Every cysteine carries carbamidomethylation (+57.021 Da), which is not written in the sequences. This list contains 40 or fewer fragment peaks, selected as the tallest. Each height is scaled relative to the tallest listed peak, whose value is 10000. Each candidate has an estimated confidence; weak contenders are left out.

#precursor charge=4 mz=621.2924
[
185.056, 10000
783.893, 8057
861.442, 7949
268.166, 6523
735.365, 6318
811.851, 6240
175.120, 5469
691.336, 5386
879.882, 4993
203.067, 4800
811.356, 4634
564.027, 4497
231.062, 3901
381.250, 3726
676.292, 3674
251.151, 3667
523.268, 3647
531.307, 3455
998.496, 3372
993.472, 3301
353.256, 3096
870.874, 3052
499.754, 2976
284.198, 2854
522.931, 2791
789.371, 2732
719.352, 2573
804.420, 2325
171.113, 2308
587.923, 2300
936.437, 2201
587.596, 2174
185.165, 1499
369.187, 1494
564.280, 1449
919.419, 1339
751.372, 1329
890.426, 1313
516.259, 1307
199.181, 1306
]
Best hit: DDPGILIHSCNFDHGLCGWIR (99%)
Monoisotopic mass: 2481.1318 Da
Error: +3.5 ppm
Matched intensity: 51%
Protein: Nephronectin (Npnt, Q91V88)
Residues: 413-433
Species: Mus musculus
Observed mass: 2481.140 Da
Order taken from the database: P3-L6, S9-D13, G18-I20
Ion assignments:
m/z 175.120: y1
m/z 203.067: a2
m/z 231.062: b2
m/z 268.166: int. PGI
m/z 284.198: int. GIL
m/z 381.250: int. PGIL
m/z 499.754: y8²⁺
m/z 531.307: y4
m/z 691.336: y5
m/z 751.372: y19³⁺
m/z 804.420: y6
m/z 811.356: b14²⁺
m/z 811.851: b14²⁺ isotope
m/z 861.442: b8
m/z 870.874: y14-H2O²⁺
m/z 879.882: y14²⁺
m/z 936.437: y15²⁺
m/z 998.496: y8

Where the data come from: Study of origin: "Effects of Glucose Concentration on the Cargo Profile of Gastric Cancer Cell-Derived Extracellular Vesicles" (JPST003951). This one is from Mus musculus. The sample: strain: GAN-KP gastric cancer cells; material: extracellular vesicles from conditioned medium. Protease used: trypsin. The spectra were recorded on Q Exactive.